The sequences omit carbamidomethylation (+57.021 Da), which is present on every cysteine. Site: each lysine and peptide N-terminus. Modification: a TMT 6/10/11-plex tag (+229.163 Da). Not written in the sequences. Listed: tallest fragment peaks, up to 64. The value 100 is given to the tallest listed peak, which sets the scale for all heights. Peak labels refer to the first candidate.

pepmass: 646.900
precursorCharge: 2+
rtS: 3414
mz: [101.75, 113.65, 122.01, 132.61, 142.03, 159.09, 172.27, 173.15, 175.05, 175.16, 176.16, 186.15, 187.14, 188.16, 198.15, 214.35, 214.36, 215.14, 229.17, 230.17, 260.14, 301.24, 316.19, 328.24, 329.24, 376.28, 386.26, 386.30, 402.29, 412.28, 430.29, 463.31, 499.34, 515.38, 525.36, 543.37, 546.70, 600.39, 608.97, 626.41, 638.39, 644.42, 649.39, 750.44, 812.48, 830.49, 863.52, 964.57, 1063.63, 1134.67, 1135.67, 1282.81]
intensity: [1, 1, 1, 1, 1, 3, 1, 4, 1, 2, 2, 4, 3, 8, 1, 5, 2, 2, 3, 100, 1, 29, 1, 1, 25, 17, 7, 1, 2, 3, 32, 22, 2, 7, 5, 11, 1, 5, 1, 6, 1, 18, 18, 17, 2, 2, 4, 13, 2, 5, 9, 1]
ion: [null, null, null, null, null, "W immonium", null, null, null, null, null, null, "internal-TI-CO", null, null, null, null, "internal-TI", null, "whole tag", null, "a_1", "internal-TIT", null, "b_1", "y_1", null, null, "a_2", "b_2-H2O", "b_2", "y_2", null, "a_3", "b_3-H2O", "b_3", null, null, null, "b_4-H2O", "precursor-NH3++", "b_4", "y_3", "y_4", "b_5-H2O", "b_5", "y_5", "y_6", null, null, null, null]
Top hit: VTITWSK
ID confidence: very likely
Matched intensity: 82% | Measured neutral mass: 1291.785 Da

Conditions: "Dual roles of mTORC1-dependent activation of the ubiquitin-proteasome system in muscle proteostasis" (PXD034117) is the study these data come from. The sample is from Mus musculus. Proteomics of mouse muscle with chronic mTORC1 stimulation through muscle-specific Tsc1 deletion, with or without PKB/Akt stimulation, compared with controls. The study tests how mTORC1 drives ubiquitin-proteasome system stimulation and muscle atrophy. Sample details: material: skeletal muscle. Digested with trypsin. The measurements were made on Q Exactive HF.